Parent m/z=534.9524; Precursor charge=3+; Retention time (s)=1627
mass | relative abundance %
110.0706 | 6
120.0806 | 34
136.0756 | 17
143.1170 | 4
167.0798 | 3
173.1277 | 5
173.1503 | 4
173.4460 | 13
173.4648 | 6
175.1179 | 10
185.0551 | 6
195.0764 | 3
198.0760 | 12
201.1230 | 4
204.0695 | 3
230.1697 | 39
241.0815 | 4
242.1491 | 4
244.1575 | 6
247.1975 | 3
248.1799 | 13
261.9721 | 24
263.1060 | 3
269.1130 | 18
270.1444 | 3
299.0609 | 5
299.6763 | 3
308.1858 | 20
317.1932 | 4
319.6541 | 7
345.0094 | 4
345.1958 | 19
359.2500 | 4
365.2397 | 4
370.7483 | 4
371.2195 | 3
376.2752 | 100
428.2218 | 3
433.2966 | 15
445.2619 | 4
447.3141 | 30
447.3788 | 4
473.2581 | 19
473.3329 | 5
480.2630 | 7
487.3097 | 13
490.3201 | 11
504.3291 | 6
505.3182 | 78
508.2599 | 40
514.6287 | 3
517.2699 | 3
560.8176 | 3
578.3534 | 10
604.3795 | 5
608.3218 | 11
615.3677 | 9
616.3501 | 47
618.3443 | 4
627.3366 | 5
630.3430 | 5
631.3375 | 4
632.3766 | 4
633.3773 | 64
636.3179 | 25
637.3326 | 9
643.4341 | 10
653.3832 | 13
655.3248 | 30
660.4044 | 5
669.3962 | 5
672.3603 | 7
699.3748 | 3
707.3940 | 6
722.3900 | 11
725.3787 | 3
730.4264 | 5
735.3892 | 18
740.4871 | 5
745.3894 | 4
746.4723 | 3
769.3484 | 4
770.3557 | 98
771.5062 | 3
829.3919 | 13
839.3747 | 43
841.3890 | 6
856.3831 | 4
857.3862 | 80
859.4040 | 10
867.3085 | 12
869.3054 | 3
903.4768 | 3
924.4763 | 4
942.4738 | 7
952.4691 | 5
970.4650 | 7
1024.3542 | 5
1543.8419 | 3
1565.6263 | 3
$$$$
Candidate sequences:
#1 (tmt)-DYFDSLQEK(tmt) [0.99]
Molecular formula: C67[13C]8H113N13[15N]2O23
Calculated monoisotopic mass: 1601.8343 Da
Error: +0.7 ppm
Explained intensity: 61%
Bonds covered: 8 of 8
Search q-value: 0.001
Source protein: Protein MANNAN SYNTHESIS-RELATED 1 (MSR1, Q9LU40)
Position in protein: 28-36
Species: Arabidopsis thaliana
Assignments:
| m/z | ion |
|---|---|
| 120.0806 | imm. F |
| 136.0756 | imm. Y |
| 173.1277 | int. SL-CO |
| 201.1230 | int. SL |
| 230.1697 | intact tag |
| 242.1491 | int. LQ |
| 244.1575 | y2-H2O++ |
| 308.1858 | y3-H2O++ |
| 317.1932 | y3++ |
| 345.1958 | b1 |
| 359.2500 | y1-NH3 |
| 376.2752 | y1 |
| 480.2630 | a2 |
| 487.3097 | y2-H2O |
| 505.3182 | y2 |
| 508.2599 | b2 |
| 615.3677 | y3-H2O |
| 616.3501 | y3-NH3 |
| 627.3366 | a3 |
| 633.3773 | y3 |
| 655.3248 | b3 |
| 770.3557 | b4 |
| 829.3919 | a5 |
| 839.3747 | b5-H2O |
| 857.3862 | b5 |
| 942.4738 | a6 |
| 952.4691 | b6-H2O |
| 970.4650 | b6 |

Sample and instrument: Species of origin: Arabidopsis thaliana. The sample: material: seedling. enzyme=trypsin. Instrument: Q Exactive, HCD.